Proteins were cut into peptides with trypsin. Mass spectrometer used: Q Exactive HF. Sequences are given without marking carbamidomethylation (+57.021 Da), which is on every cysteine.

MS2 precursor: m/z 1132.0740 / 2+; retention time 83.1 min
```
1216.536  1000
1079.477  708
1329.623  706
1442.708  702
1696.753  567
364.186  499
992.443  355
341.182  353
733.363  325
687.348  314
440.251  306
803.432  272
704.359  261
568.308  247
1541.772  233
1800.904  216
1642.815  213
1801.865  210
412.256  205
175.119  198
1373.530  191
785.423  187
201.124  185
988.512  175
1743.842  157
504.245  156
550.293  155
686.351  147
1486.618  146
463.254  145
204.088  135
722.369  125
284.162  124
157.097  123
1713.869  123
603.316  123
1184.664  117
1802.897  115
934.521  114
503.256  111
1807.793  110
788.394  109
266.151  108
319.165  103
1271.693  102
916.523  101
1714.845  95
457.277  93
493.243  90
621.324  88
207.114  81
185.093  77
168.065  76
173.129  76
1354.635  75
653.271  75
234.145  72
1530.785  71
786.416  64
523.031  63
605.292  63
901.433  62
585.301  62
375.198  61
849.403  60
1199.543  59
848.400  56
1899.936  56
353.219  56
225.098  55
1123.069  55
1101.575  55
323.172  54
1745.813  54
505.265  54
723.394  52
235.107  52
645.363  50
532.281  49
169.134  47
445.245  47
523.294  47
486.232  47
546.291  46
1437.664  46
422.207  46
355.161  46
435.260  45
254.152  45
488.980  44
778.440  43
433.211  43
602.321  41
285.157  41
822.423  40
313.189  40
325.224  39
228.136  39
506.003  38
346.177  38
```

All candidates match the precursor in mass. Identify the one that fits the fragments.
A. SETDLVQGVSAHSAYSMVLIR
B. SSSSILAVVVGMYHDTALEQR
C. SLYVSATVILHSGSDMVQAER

The answer is C. Matched ions (b and y): 1 for A, 1 for B and 26 for C.

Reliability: very high
Marked peaks: y1 +R at 175.119, y3 +AE at 375.198, y4 +Q at 503.256, y5 +V at 602.321, y6 +M at 733.363, y7 +D at 848.400, y9 +GS at 992.443, y10 +S at 1079.477, y11 +H at 1216.536, y12 +L at 1329.623, y13 +I at 1442.708, y14 +V at 1541.772, y15 +T at 1642.815, y16 +A at 1713.869, y17 +S at 1800.904, y18 +V at 1899.936, b2 +SL at 201.124, b3 +Y at 364.186, b4 +V at 463.254, b5 +S at 550.293, b6 +A at 621.324, b7 +T at 722.369, b9 +VI at 934.521, b11 +LH at 1184.664, b12 +S at 1271.693, b15 +GSD at 1530.785, y4-NH3 at 486.232, y5-NH3 at 585.301, b3-H2O at 346.177, b4-H2O at 445.245, b5-H2O at 532.281, b6-H2O at 603.316, b7-H2O at 704.359, b8-H2O at 803.432, b9-H2O at 916.523, a2 at 173.129, a4 at 435.260, precursor-H2O²⁺ at 1123.069, int. HS at 225.098, int. VQ at 228.136, y7+i at 849.403